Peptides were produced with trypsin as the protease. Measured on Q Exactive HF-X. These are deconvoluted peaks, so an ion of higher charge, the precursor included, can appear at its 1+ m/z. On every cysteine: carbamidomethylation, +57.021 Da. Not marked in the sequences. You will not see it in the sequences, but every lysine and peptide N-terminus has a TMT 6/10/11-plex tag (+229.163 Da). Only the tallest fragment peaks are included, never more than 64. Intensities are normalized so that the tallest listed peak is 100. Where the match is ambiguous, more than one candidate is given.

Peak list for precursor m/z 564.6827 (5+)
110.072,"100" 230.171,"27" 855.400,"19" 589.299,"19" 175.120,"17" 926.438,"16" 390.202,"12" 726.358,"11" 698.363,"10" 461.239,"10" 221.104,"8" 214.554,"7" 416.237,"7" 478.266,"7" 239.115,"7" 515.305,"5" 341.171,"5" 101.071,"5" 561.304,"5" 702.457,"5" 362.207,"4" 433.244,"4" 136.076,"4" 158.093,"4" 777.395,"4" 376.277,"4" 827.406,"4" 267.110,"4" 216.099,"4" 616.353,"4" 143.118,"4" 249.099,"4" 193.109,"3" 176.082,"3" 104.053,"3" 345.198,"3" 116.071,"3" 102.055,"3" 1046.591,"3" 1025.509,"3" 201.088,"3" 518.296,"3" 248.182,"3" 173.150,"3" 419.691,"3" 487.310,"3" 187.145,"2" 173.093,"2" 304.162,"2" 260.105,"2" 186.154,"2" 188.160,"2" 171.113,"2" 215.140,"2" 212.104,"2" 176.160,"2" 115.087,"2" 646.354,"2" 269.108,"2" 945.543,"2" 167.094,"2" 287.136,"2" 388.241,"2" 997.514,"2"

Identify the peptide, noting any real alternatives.
#1 CAQHEAVLSQTHTNVHMQTIER, confident, 99%

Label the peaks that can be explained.
imm(Q) 101.071, imm(E) 102.055, imm(M) 104.053, imm(H) 110.072, internal-AV-CO 143.118, y1-NH3 158.093, internal-AV 171.113, internal-EA-CO 173.093, y1 175.120, internal-TI-CO 187.145, internal-EA 201.088, internal-TI 215.140, internal-SQ 216.099, internal-TH-H2O 221.104, tag ion 230.171, internal-TH 239.115, internal-HE-H2O 249.099, internal-MQ 260.105, internal-HE 267.110, internal-HM 269.108, y2-NH3 287.136, y2 304.162, a1 362.207, b1 390.202, b5-NH3^2 419.691, a2 433.244, b2 461.239, y4 518.296, a3 561.304, b3 589.299, y5 646.354, a4 698.363, b4 726.358, y6 777.395, a5 827.406, b5 855.400, b6 926.438, a7 997.514, b7 1025.509

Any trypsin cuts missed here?
Zero missed sites.

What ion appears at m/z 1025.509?
Identity of m/z 1025.509: b7 - the first 7 residues (CAQHEAV), charge 1+.